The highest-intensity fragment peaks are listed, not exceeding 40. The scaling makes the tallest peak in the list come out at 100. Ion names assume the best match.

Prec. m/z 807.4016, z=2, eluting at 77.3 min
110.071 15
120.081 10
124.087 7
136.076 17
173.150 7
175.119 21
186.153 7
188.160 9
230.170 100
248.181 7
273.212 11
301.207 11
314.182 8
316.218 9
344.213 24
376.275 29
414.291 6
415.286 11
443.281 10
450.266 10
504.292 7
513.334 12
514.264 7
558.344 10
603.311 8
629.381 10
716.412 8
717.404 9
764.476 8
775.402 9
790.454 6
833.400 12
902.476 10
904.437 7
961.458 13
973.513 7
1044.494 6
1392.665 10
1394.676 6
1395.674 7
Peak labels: 175.119 y1 | 344.213 b1 | 443.281 b2 | 603.311 b3 | 833.400 b5 | 904.437 b6 | 961.458 b7 | 717.404 y7-CH4SO | 1044.494 b8-CH4SO | 316.218 a1 | 415.286 a2 | 775.402 precursor-CH4SO^2 | 120.081 imm(F) | 230.170 tag ion
Rank 1: [+229.1629]-NVC[+57.0215]TEAGM[+15.9949]FAIR, 0.99
Modified residues: a TMT 6/10/11-plex tag on the N-terminus, carbamidomethylation on C3 and oxidation on M8; Elemental formula: C65[13C]4H113N18[15N]O21S2; Theoretical neutral mass: 1612.7904 Da; Precursor mass error: -1.1 ppm; Intensity explained: 50%; Cleavages seen: 7 of 11; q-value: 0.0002; From protein: 26S proteasome regulatory subunit 10B (Psmc6, P62334); Location: 345-356; Taxon: Mus musculus; Precursor neutral mass: 1612.789 Da
Likely also present: [+229.1629]-AIGSASEGAQSSLQEVYHK[+229.1629], charge 3, m/z 807.43; its peaks: 376.275 y1 | 414.291 b2 | 513.334 y2 | 558.344 b4 | 629.381 b5 | 716.412 b6 | 902.476 b8 | 973.513 b9

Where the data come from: The sample under study is from Mus musculus. Sample details: strain: C57BL/6J background; material: hippocampus; time: postnatal day 20; extract: total proteome (phospho-enrichment flow-through), high-pH reversed-phase fraction; tmt mix: 5 control and 5 Ndr1/2 double knockout hippocampi; fraction: high-pH fraction 4. Proteins were digested with trypsin. Fragmentation: HCD; instrument: Orbitrap Eclipse.